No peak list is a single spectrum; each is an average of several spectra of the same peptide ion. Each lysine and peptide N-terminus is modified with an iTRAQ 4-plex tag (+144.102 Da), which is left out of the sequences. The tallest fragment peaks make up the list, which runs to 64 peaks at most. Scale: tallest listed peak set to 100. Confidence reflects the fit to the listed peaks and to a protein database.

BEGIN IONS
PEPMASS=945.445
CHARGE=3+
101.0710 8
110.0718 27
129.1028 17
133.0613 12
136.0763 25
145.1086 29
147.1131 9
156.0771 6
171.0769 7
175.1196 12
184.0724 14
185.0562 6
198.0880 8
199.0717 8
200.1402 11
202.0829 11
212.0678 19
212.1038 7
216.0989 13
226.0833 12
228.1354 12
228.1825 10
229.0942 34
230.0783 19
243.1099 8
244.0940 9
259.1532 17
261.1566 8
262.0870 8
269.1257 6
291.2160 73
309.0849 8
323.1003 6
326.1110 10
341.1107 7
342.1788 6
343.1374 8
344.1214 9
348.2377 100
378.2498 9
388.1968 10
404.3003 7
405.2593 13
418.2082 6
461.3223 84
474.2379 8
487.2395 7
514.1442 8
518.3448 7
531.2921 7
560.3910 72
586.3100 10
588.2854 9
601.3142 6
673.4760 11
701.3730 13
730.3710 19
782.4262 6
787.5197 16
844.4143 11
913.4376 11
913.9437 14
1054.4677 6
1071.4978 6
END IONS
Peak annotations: 348.24 (y(2)); 461.32 (y(3)); 291.22 (y(1)); 560.39 (y(4)); 229.09 (internal NN); 145.11 (cleaved tag); 230.08 (internal DN); 259.15 (b(1)); 787.52 (y(6)); 216.10 (internal EN-CO); 226.08 (internal EN-H2O); 228.14 (internal NI); 673.48 (y(5)); 202.08 (internal DN-CO); 200.14 (internal NI-CO); 388.20 (b(2)); 244.09 (internal EN); 344.12 (internal NDN); 343.14 (internal NNN); 243.11 (internal NQ); 262.09 (internal NM[Oxidation]); 474.24 (internal M[Oxidation]NIV); 101.07 (Imm-Q); 1054.47 (b(8)-NH3); 1071.50 (b(8)); 342.18 (internal NNI)
Best hit: NENNINNNEDNQNDNM[Oxidation]NIVLGK
Confidence in the match: very likely, 90%
Molecular formula: C107[13C]6H184N36[15N]2O45S; Calculated monoisotopic mass: 2833.3140 Da; Order not fixed by the main ion series: N3-N8, E9-M16

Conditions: Source species: Plasmodium falciparum. Method used for fragmentation: HCD.